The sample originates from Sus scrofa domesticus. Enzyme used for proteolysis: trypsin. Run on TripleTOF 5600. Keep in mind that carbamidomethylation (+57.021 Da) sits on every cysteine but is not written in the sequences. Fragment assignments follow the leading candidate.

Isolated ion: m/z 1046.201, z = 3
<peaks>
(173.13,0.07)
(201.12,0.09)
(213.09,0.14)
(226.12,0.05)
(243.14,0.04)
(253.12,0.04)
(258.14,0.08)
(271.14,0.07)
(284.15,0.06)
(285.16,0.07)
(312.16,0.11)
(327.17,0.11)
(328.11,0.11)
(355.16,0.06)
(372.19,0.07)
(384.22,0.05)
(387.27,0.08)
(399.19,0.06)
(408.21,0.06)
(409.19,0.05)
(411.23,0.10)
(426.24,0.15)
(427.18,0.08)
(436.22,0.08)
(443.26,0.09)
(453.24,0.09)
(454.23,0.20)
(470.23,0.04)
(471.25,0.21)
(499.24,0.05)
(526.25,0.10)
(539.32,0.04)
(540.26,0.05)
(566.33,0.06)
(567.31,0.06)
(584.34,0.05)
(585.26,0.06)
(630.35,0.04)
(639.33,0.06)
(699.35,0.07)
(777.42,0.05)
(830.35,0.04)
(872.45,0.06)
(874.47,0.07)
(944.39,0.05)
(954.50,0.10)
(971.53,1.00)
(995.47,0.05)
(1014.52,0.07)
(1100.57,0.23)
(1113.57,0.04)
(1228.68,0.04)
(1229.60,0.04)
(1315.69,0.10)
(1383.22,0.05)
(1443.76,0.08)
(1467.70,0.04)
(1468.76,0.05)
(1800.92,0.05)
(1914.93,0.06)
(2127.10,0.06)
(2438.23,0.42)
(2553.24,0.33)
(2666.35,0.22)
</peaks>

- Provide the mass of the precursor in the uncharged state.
  3135.581 Da, calculated as (m/z − 1.00728) × 3.

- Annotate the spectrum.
  a2+: 173.13
b2+: 201.12
internal DP: 213.09
y4-NH3++: 243.14
b3+: 258.14
internal GNV: 271.14
internal LGN: 285.16
internal PDV: 312.16
b4-NH3+: 355.16
b4+: 372.19
internal LGNV: 384.22
y3+: 387.27
internal PDVV: 411.23
internal DPDV: 427.18
a5+: 443.26
b5-H2O+: 453.24
b5-NH3+: 454.23
b5+: 471.25
b6-H2O+: 566.33
b6-NH3+: 567.31
b6+: 584.34
y6+: 630.35
y7+: 777.42
y16++: 872.45
y8+: 874.47
y9-NH3+: 954.50
y9+: 971.53
y19++: 1014.52
y10+: 1100.57
y21++: 1113.57
y11+: 1228.68
y12+: 1315.69
y26++: 1383.22
y13+: 1443.76
y28++: 1468.76
y17+: 1800.92
y18+: 1914.93
y20+: 2127.10
y23+: 2438.23
y24+: 2553.24
y25+: 2666.35

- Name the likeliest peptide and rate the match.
  SLGNVIDPDVVINGGQDQSKEPPFGADVLR (very strong)

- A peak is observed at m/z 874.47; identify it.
  Identity of m/z 874.47: y8+ - the last 8 residues (PFGADVLR), charge 1+.

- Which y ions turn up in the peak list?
  y3, y6, y7, y8, y9, y10, y11, y12, y13, y16, y17, y18, y19, y20, y21, y23, y24, y25, y26 and y28.

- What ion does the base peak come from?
  Assignment for m/z 971.53: y9+, i.e. the last 9 residues (PPFGADVLR), charge 1+.